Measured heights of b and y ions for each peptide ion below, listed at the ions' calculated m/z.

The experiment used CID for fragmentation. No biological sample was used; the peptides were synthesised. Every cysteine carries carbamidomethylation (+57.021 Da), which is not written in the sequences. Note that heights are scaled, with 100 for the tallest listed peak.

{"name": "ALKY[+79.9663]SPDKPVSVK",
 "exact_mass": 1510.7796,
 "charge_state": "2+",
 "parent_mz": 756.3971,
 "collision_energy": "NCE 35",
 "data": [[246.181,2.0,"y2"],[313.223,4.0,"b3"],[333.213,11.0,"y3"],[432.282,2.0,"y4"],[492.234,1.0,"b8^2+"],[529.334,64.0,"y5"],[556.253,56.0,"b4"],[590.294,4.0,"b10^2+"],[600.289,13.0,"y10^2+"],[633.810,3.0,"b11^2+"],[643.285,49.0,"b5"],[657.429,79.0,"y6"],[664.336,100.0,"y11^2+"],[683.344,35.0,"b12^2+"],[720.879,13.0,"y12^2+"],[740.338,3.0,"b6"],[772.456,5.0,"y7"],[855.365,80.0,"b7"],[869.509,57.0,"y8"],[956.541,65.0,"y9"],[983.460,48.0,"b8"],[1080.513,1.0,"b9"],[1179.581,18.0,"b10"],[1199.571,54.0,"y10"],[1266.613,4.0,"b11"],[1327.666,7.0,"y11"],[1365.681,7.0,"b12"]]}

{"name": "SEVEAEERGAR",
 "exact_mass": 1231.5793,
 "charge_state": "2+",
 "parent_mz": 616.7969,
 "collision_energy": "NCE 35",
 "data": [[175.119,2.0,"y1"],[217.082,14.0,"b2"],[246.156,1.0,"y2"],[294.664,16.0,"y5^2+"],[303.178,17.0,"y3"],[316.150,7.0,"b3"],[359.186,2.0,"y6^2+"],[394.704,55.0,"y7^2+"],[445.193,5.0,"b4"],[459.279,35.0,"y4"],[508.760,100.0,"y9^2+"],[516.230,5.0,"b5"],[529.741,2.0,"b10^2+"],[573.281,3.0,"y10^2+"],[588.321,25.0,"y5"],[645.273,5.0,"b6"],[717.364,2.0,"y6"],[774.315,3.0,"b7"],[788.401,5.0,"y7"],[917.444,4.0,"y8"],[930.416,8.0,"b8"],[987.438,2.0,"b9"],[1016.512,2.0,"y9"],[1058.475,27.0,"b10"]]}

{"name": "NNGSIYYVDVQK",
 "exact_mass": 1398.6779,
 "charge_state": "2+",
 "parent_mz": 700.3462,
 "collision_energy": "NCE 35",
 "data": [[229.093,8.0,"b2"],[275.171,4.0,"y2"],[286.115,6.0,"b3"],[373.147,8.0,"b4"],[374.240,9.0,"y3"],[486.231,5.0,"b5"],[489.267,48.0,"y4"],[586.303,1.0,"y10^2+"],[588.335,26.0,"y5"],[643.325,4.0,"y11^2+"],[649.294,7.0,"b6"],[751.398,53.0,"y6"],[812.357,3.0,"b7"],[911.426,10.0,"b8"],[914.462,100.0,"y7"],[1026.453,6.0,"b9"],[1027.546,30.0,"y8"],[1114.578,12.0,"y9"],[1125.521,3.0,"b10"],[1171.599,22.0,"y10"],[1253.580,5.0,"b11"]]}

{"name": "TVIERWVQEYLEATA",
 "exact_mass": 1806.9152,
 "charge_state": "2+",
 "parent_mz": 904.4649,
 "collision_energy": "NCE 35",
 "data": [[391.182,1.0,"y4"],[504.266,1.0,"y5"],[652.835,5.0,"b10^2+"],[667.330,2.0,"y6"],[709.377,9.0,"b11^2+"],[773.899,45.0,"b12^2+"],[796.372,3.0,"y7"],[809.417,63.0,"b13^2+"],[859.941,100.0,"b14^2+"],[884.499,5.0,"b7"],[924.431,2.0,"y8"],[1012.557,5.0,"b8"],[1141.600,6.0,"b9"],[1304.663,7.0,"b10"],[1417.747,9.0,"b11"],[1546.790,4.0,"b12"]]}